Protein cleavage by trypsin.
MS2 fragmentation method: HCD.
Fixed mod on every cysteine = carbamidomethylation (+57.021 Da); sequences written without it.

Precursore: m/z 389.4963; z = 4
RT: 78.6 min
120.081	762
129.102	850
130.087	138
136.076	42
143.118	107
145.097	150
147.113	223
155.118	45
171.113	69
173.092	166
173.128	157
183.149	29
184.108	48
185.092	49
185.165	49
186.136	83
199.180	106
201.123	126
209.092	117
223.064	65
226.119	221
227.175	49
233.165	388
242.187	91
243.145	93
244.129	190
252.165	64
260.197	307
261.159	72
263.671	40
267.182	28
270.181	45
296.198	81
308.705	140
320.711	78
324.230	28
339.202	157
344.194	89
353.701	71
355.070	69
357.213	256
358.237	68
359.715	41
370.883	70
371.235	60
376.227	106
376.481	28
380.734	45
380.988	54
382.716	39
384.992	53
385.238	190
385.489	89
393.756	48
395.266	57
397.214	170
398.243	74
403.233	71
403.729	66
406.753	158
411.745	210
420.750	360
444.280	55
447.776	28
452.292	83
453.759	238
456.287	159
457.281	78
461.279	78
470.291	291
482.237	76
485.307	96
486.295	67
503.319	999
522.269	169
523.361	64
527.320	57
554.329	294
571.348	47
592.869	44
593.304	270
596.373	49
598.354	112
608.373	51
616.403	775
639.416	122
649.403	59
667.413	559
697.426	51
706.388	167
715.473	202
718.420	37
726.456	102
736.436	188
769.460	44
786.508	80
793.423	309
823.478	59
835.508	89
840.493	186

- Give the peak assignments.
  {"y1": 147.113, "y2": 260.197, "y4": 503.319, "y4++": 252.165, "y5": 616.403, "y5++": 308.705, "y6": 715.473, "y6++": 358.237, "y7": 786.508, "y7++": 393.756, "y8++": 444.280, "y11++": 592.869, "b2": 243.145, "b3": 371.235, "b7": 769.460, "b7++": 385.238, "b8": 840.493, "b8++": 420.750, "b9++": 470.291, "y1-H2O": 129.102, "y1-NH3": 130.087, "y2-H2O": 242.187, "y3-NH3++": 186.136, "y4-H2O": 485.307, "y4-NH3": 486.295, "b2-NH3": 226.119, "b7-H2O++": 376.227, "b8-NH3": 823.478, "b8-H2O++": 411.745, "b9-H2O++": 461.279, "p-H2O++++": 384.992, "IDK internal": 357.213}

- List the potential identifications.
  NKKPSLTAVIDKLK
Confidence: confident, 99%
Alternative assignments: -
Apparently also in the isolation window: FILSLASCKK (3+, m/z 389.56): b2 261.159, y4 522.269, y5 593.304, y6 706.388, y7 793.423